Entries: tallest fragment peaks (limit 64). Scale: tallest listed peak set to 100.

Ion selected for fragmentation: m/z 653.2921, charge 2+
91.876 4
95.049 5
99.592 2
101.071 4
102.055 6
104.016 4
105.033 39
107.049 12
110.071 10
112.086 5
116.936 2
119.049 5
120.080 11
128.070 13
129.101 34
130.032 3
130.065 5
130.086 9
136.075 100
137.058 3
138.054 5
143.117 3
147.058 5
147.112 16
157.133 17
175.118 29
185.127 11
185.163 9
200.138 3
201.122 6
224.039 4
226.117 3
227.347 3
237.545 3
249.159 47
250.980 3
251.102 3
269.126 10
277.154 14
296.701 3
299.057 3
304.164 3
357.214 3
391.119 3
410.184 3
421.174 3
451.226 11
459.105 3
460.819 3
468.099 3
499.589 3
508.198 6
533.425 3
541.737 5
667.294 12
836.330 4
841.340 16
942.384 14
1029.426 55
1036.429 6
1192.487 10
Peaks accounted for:
| m/z | ion |
|---|---|
| 175.118 | y1 +R |
| 304.164 | y2 +E |
| 451.226 | y3 +F |
| 667.294 | y5 +TD |
| 841.340 | y6 +C[Propionamide] |
| 421.174 | y6++ |
| 942.384 | y7 +T |
| 1029.426 | y8 +S |
| 1192.487 | y9 +Y |
| 277.154 | b2 +IY |
| 249.159 | a2 |
| 251.102 | int YS |
| 102.055 | immonium E |
| 112.086 | immonium R-NH3 |
| 120.080 | immonium F |
| 136.075 | immonium Y |
Assignment: IYSTC[Propionamide]TDFER, confident, 99%
Theoretical neutral mass: 1304.5707 Da
Explained intensity: 53%
Backbone bonds with an ion: 8 of 9
From protein: Auxilin (DNAJC6, O75061)
Position in protein: 264-273
Order not fixed by the main ion series: T6-D7

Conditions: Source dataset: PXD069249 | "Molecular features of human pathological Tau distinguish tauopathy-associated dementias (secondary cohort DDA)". Organism(s): Homo sapiens. Brain homogenised, sarkosyl-insoluble fraction isolated, FASP digestion with trypsin, C18 desalting; nanoLC (120 min gradient, C18) on Q Exactive, label-free DDA with HCD. Sample details: material: brain tissue, Brodmann area 39; extract: sarkosyl-insoluble fraction; clinical group: Pick's disease. Enzyme used for proteolysis: trypsin. How were the spectra acquired? On Q Exactive HF, using HCD.